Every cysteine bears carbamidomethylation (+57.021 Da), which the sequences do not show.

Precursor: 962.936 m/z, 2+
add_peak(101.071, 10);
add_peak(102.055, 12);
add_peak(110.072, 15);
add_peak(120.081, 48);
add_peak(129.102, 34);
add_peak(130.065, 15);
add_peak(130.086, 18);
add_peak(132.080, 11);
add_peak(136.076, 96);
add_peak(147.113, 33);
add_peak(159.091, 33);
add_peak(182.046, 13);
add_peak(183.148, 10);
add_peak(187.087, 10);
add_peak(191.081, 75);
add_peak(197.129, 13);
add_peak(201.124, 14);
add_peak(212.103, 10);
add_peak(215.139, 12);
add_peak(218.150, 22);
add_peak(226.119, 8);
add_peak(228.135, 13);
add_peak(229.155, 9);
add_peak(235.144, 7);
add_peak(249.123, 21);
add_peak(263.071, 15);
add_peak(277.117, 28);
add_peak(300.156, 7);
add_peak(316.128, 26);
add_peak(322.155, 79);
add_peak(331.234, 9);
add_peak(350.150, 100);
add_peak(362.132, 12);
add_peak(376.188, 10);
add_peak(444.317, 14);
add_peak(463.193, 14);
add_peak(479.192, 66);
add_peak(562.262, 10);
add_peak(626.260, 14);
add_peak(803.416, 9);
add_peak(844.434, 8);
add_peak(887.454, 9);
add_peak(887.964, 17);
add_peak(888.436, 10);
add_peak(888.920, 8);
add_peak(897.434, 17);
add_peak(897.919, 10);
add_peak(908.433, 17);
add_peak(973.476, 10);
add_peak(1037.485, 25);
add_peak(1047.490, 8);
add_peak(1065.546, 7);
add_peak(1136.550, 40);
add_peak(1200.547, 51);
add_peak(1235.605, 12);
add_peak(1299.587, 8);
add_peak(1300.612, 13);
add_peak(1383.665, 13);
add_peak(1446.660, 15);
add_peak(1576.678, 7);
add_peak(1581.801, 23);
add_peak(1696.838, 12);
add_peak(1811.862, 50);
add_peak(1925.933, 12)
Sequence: YWEFVYEDSM[Oxidation]DLIAK
Estimated confidence: 0.99
Formula: C90H125N17O28S
Monoisotopic mass: 1923.8601 Da
Matched intensity: 61%
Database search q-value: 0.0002
From protein: Citrate synthase, mitochondrial (cs, Q7ZVY5)
Protein positions: 196-210
Order not fixed by the main ion series: Y1-W2, D8-D11
Ion assignments: y1 = 147.113, y2 = 218.150, y3 = 331.234, y4 = 444.317, y8 = 908.433, y9 = 1037.485, y10 = 1200.547, b2 = 350.150, b3 = 479.192, b4 = 626.260, y1-H2O = 129.102, y1-NH3 = 130.086, y2-NH3 = 201.124, y9-CH4SO = 973.476, y10-CH4SO = 1136.550, a2 = 322.155, int(EF-CO) = 249.123, int(M[Oxidation]D) = 263.071, int(EF) = 277.117, int(WE) = 316.128, int(EFV) = 376.188, int(WEFV) = 562.262, immonium E = 102.055, immonium F = 120.081, immonium Y = 136.076, immonium W = 159.091

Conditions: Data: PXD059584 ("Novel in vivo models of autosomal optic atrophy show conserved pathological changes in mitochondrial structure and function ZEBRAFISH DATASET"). The origin of the sample is Danio rerio. The sample: material: larval heads. Protease: trypsin. Spectrometer: Q Exactive. The peak lists were processed by MaxQuant, which moves fragments of known charge to their 1+ m/z.